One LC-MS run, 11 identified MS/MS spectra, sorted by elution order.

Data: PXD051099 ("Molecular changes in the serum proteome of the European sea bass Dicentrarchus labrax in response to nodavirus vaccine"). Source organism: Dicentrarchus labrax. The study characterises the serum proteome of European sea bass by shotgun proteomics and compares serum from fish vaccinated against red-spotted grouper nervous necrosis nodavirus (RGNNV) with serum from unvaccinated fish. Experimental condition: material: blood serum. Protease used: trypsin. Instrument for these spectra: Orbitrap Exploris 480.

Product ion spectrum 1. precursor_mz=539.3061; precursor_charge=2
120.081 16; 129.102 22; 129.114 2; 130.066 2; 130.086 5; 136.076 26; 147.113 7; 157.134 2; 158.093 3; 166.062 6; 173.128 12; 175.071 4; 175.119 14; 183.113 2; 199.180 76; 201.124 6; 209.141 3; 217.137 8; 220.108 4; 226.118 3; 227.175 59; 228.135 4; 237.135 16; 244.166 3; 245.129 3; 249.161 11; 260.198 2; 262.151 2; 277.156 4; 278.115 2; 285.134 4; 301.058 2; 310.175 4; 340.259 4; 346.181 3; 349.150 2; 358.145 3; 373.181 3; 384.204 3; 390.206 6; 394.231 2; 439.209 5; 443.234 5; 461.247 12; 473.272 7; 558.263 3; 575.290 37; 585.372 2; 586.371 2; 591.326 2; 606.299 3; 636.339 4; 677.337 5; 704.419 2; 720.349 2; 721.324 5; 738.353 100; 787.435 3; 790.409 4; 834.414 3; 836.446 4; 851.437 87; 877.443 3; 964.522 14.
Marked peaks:
y(1) 175.12
y(2) 262.15
y(3) 390.21
y(4) 461.25
y(5) 575.29
y(6) 738.35
y(7) 851.44
y(8) 964.52
b(2) 227.18
b(3) 340.26
y(1)-NH3 158.09
y(3)-NH3 373.18
y(4)-H2O 443.23
y(5)-NH3 558.26
y(6)-H2O 720.35
y(6)-NH3 721.32
y(7)-NH3 834.41
a(2) 199.18
int. IY-CO 249.16
int. IY 277.16
int. YN 278.12
int. YNA 349.15
immonium R 129.11
immonium Y 136.08
Likeliest peptide: LLIYNAQSR
Match confidence: near certain
Alternative assignments: n/a

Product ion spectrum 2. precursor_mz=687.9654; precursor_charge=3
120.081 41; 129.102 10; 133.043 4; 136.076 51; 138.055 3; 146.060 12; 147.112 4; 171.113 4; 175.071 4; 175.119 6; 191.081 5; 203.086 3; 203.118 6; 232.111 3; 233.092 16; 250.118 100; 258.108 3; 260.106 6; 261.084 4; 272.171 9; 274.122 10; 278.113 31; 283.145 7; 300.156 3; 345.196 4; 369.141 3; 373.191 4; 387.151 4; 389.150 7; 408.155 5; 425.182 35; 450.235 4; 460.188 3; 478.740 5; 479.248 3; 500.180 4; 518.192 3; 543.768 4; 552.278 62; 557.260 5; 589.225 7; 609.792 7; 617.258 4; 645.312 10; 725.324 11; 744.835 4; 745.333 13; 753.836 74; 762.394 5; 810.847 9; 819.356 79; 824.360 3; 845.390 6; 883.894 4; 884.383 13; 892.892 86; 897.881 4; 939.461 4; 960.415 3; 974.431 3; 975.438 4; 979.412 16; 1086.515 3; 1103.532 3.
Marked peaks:
y(1) 175.12
y(2) 272.17
y(7) 762.39
y(8) 2+ 450.24
y(9) 2+ 478.74
y(10) 2+ 552.28
y(11) 2+ 609.79
y(12) 2+ 645.31
y(13) 2+ 725.32
y(14) 2+ 753.84
y(15) 2+ 819.36
y(16) 2+ 892.89
y(17) 2+ 974.43
b(2) 278.11
b(3) 425.18
y(7)-NH3 2+ 373.19
y(9)-NH3 939.46
y(10)-NH3 1086.52
y(10)-NH3 2+ 543.77
y(14)-H2O 2+ 744.84
y(15)-NH3 2+ 810.85
y(16)-H2O 2+ 883.89
y(16)-NH3 2+ 884.38
b(2)-H2O 260.11
b(2)-NH3 261.08
b(3)-NH3 408.16
a(2) 250.12
immonium F 120.08
immonium C(cam) 133.04
immonium Y 136.08
Likeliest peptide: NYFMGC[+57.0215]ADFGHGGGYRPR
Match confidence: near certain
Alternative assignments: n/a

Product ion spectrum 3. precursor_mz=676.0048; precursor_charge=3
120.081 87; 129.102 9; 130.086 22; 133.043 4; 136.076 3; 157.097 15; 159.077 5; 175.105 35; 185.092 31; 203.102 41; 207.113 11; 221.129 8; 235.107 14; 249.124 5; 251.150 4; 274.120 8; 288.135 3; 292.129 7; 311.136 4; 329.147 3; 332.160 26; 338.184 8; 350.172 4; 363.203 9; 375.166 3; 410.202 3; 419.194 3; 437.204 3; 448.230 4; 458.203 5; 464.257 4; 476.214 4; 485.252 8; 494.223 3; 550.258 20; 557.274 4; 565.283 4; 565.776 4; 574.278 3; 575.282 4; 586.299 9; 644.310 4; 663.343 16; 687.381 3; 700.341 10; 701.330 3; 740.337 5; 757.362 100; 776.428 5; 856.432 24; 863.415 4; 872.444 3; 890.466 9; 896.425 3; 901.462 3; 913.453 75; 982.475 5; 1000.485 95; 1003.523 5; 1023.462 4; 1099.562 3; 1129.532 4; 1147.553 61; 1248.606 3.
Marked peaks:
y(5) 550.26
y(6) 663.34
y(7) 776.43
y(8) 890.47
b(8) 863.42
b(9) 1023.46
y(8)-H2O 872.44
b(7)-NH3 2+ 350.17
immonium F 120.08
immonium C(cam) 133.04
Likeliest peptide: VSTGKQDFC[+57.0215]INLISSNSR
Match confidence: very likely
Alternative assignments: n/a
Probable second peptide in the scan: TTFSGVGNTFYR (2+), giving b(2) 203.10, y(2) 338.18, b(4) 437.20, y(3) 485.25, b(5) 494.22, y(4) 586.30, y(5) 700.34, y(6) 757.36, y(7) 856.43, y(8) 913.45, y(9) 1000.49, y(10) 1147.55, y(11) 1248.61

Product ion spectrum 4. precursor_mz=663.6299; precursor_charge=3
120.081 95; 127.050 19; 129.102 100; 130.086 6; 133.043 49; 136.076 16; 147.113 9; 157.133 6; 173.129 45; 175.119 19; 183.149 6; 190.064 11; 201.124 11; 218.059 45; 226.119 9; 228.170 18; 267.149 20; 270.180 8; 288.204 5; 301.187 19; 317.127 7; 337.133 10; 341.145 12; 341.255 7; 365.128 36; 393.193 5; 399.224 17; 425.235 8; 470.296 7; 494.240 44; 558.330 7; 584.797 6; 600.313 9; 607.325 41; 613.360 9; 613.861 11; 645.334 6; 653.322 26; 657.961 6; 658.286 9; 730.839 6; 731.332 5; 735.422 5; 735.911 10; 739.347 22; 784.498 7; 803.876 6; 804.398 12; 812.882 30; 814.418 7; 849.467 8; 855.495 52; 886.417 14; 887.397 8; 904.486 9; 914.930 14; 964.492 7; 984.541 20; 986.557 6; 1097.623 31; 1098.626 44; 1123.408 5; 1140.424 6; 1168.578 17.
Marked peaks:
y(1) 175.12
y(3) 393.19
y(4) 494.24
y(5) 607.33
y(6) 735.42
y(7) 849.47
y(7) 2+ 425.24
y(8) 964.49
y(10) 1168.58
y(10) 2+ 584.80
y(11) 2+ 653.32
y(13) 2+ 739.35
y(14) 2+ 812.88
y(15) 2+ 886.42
y(16) 2+ 914.93
b(2) 218.06
b(3) 365.13
b(10) 1140.42
y(13)-NH3 2+ 730.84
y(14)-H2O 2+ 803.88
a(1) 133.04
a(2) 190.06
a(3) 337.13
precursor-NH3 3+ 657.96
immonium F 120.08
Likeliest peptide: C[+57.0215]GFFGDHGFDNKITSMR
Match confidence: near certain
Alternative assignments: n/a

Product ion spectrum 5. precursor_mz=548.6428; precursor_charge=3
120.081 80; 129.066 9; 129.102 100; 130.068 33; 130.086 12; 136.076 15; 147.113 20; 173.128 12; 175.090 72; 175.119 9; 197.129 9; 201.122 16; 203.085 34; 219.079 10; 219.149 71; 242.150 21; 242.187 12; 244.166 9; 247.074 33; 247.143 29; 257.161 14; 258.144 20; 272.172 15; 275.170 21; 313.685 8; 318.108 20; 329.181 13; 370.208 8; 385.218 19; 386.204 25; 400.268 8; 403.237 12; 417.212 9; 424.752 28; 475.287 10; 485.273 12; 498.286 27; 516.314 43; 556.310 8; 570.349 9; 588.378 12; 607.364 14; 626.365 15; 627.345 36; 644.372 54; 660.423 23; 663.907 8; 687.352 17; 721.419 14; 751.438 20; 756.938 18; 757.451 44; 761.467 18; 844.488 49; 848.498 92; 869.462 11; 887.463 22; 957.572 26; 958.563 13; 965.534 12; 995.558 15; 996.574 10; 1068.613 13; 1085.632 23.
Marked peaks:
y(1) 147.11
y(2) 275.17
y(4) 516.31
y(5) 644.37
y(6) 757.45
y(7) 844.49
y(8) 957.57
y(9) 1085.63
y(10) 2+ 607.36
y(11) 2+ 663.91
y(12) 2+ 721.42
y(13) 2+ 756.94
b(2) 203.09
b(3) 318.11
b(6) 687.35
b(8) 887.46
y(1)-H2O 129.10
y(1)-NH3 130.09
y(2)-H2O 257.16
y(2)-NH3 258.14
y(3)-H2O 385.22
y(3)-NH3 386.20
y(5)-NH3 627.35
y(9)-NH3 1068.61
b(8)-H2O 869.46
a(2) 175.09
int. LS-CO 173.13
int. LS 201.12
int. QL 242.15
int. LK 242.19
int. QLS 329.18
int. QLQ 370.21
int. DLKQ 485.27
Likeliest peptide: MADLKQLSIQLQQK
Match confidence: near certain
Alternative assignments: n/a

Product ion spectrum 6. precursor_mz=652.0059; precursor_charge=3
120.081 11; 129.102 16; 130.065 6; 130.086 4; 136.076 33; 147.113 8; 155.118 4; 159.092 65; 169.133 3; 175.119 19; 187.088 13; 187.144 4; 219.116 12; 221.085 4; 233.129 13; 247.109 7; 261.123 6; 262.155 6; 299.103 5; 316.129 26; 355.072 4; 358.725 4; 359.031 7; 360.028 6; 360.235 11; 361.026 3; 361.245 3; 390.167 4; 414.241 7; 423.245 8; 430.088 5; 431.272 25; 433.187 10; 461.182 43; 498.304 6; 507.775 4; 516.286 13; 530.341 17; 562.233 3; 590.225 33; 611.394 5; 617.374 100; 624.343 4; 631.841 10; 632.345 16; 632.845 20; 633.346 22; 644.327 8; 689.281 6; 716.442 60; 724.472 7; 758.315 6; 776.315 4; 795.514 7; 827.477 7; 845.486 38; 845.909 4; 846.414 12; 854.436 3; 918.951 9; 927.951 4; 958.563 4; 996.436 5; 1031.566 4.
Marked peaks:
y(1) 147.11
y(3) 361.25
y(4) 498.30
y(5) 611.39
y(6) 724.47
y(7) 795.51
y(8) 958.56
y(14) 2+ 854.44
b(2) 247.11
b(8) 996.44
y(1)-H2O 129.10
y(1)-NH3 130.09
a(2) 219.12
immonium Y 136.08
Likeliest peptide: M[+15.9949]VDVKYDEYALIHTIK
Match confidence: very likely
Alternative assignments: n/a

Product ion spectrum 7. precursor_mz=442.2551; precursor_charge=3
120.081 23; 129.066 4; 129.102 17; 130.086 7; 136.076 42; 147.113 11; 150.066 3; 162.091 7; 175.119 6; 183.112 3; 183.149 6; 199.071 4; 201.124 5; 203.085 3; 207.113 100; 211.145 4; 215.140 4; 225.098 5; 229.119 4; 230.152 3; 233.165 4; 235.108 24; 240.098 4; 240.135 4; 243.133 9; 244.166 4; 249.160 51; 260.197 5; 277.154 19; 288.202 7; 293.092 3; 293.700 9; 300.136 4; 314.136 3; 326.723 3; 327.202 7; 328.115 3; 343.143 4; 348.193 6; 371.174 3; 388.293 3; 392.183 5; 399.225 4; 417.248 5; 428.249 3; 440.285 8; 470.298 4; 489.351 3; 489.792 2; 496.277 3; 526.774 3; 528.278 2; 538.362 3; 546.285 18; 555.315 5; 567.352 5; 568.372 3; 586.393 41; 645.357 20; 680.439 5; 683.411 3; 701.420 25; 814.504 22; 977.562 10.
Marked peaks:
y(1) 147.11
y(2) 260.20
y(3) 388.29
y(5) 586.39
y(5) 2+ 293.70
y(6) 701.42
y(7) 814.50
y(8) 977.56
b(2) 235.11
b(3) 348.19
y(1)-H2O 129.10
y(1)-NH3 130.09
y(6)-H2O 683.41
a(2) 207.11
int. ID-CO 201.12
int. ID 229.12
int. TK 230.15
int. IY-CO 249.16
int. IY 277.15
int. DPT 314.14
int. PTK 327.20
int. YID 392.18
int. PTKI 440.29
immonium F 120.08
immonium Y 136.08
Likeliest peptide: SFIYIDPTKIK
Match confidence: near certain
Alternative assignments: n/a

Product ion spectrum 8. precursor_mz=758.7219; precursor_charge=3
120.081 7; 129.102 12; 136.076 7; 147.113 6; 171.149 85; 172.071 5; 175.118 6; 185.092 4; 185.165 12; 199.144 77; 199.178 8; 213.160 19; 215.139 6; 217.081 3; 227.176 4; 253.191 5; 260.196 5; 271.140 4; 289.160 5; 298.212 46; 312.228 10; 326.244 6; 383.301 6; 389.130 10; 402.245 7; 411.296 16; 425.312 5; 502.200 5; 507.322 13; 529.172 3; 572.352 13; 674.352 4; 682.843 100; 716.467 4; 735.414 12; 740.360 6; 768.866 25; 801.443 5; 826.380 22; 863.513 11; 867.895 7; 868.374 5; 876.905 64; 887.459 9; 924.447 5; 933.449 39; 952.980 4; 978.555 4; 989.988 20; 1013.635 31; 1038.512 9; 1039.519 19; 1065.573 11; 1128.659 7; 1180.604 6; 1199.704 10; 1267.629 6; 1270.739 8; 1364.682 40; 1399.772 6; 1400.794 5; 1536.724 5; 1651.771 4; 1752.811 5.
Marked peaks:
y(1) 147.11
y(2) 260.20
y(6) 716.47
y(9) 1013.64
y(9) 2+ 507.32
y(10) 1128.66
y(11) 1199.70
y(12) 1270.74
y(13) 1399.77
y(15) 2+ 801.44
y(17) 2+ 887.46
y(18) 2+ 952.98
y(20) 2+ 1038.51
b(2) 199.14
y(1)-H2O 129.10
a(2) 171.15
int. VGN 271.14
Likeliest peptide: VVGNMGDAMEAADP[+15.9949]AIKNTLLK
Match confidence: near certain
Alternative assignments: n/a

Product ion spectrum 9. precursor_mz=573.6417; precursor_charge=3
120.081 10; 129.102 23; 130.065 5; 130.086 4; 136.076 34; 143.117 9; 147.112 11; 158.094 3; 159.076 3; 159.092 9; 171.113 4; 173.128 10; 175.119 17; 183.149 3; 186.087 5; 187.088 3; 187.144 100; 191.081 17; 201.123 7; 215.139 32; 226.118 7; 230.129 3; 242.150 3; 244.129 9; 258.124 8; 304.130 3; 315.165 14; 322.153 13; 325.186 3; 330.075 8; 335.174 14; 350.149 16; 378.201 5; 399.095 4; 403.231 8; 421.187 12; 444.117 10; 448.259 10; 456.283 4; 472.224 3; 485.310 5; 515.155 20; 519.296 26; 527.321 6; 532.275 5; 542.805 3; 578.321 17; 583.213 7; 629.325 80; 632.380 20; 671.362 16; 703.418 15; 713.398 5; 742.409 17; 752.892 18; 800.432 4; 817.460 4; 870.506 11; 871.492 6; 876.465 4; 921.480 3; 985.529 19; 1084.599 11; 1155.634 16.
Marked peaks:
y(1) 175.12
y(3) 403.23
y(4) 532.28
y(5) 629.33
y(5) 2+ 315.17
y(6) 742.41
y(7) 870.51
y(8) 985.53
y(9) 1084.60
y(9) 2+ 542.81
y(10) 1155.63
y(10) 2+ 578.32
y(11) 2+ 671.36
y(12) 2+ 752.89
b(2) 215.14
b(3) 378.20
y(1)-NH3 158.09
y(4)-NH3 2+ 258.12
y(13)-H2O 2+ 800.43
a(2) 187.14
int. AV-CO 143.12
int. AV 171.11
int. DK 244.13
int. YW-CO 322.15
int. YW 350.15
int. YWA 421.19
int. VDKI 456.28
immonium Y 136.08
immonium W 159.09
Likeliest peptide: TLYWAVDKIPELDR
Match confidence: near certain
Alternative assignments: n/a

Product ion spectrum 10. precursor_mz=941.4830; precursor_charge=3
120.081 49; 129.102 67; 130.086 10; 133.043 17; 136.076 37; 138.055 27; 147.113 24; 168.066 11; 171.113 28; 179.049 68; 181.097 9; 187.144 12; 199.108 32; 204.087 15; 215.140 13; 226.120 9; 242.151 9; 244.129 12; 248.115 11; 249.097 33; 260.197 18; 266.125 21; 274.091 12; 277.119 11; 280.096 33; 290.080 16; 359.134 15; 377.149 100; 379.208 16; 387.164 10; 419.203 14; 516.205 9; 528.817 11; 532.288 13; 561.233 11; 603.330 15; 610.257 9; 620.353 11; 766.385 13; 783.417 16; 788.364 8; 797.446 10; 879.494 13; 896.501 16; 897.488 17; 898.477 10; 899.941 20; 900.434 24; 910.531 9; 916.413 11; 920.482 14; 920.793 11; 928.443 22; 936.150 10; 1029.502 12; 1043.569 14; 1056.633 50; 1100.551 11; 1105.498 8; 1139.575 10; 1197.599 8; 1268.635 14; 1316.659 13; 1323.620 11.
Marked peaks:
y(1) 147.11
y(2) 260.20
y(9) 1056.63
y(9) 2+ 528.82
y(15) 2+ 897.49
b(5) 561.23
b(7) 788.36
b(8) 916.41
b(9) 1029.50
b(10) 1100.55
y(1)-H2O 129.10
y(1)-NH3 130.09
immonium Y 136.08
Likeliest peptide: DADKMNLQIAYNM[+15.9949]EIPKEILSELK
Match confidence: very likely
Alternative assignments: n/a

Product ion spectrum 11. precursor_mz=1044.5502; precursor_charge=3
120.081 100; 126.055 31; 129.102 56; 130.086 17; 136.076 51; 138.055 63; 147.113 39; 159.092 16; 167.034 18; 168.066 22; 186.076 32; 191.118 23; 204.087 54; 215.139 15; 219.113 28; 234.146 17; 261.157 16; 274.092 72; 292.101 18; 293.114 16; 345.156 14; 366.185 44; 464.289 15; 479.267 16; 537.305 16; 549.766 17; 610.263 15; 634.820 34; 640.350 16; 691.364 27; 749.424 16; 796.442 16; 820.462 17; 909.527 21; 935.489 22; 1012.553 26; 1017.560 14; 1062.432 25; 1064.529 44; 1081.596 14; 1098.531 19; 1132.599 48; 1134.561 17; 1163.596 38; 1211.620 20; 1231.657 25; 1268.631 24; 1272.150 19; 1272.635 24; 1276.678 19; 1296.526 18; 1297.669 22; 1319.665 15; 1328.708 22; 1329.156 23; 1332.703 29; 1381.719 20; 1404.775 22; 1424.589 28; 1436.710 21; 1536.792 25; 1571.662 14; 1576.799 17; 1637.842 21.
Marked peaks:
y(1) 147.11
y(2) 234.15
y(9) 1017.56
y(11) 1231.66
y(12) 1332.70
y(14) 1536.79
y(15) 1637.84
b(10) 1098.53
b(10) 2+ 549.77
b(11) 1211.62
b(12) 1268.63
b(12) 2+ 634.82
b(13) 1381.72
b(13) 2+ 691.36
y(1)-H2O 129.10
y(1)-NH3 130.09
immonium F 120.08
Likeliest peptide: KHDATMSVLDIGLLTGFTVDTNDLNLLSK
Match confidence: very likely
Alternative assignments: n/a